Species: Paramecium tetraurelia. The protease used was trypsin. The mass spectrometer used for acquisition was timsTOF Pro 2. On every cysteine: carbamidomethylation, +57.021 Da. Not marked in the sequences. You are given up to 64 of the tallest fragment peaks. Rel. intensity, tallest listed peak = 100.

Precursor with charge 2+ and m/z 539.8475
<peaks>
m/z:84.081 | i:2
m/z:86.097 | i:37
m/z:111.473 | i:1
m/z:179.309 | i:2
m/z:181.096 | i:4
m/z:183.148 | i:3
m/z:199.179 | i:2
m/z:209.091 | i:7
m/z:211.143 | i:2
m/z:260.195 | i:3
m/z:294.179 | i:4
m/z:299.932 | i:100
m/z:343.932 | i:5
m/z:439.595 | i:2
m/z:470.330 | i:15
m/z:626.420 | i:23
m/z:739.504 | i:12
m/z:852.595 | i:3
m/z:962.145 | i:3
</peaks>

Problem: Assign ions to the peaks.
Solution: imm(K-NH3) 84.081, imm(L/I) 86.097, PI-CO internal 183.148, b2-H2O+ 209.091, PI internal 211.143, y2+ 260.195, y4+ 470.330, y6+ 626.420, y7+ 739.504, y8+ 852.595

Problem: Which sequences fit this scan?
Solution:
#1 EPILGVPLIK, 99%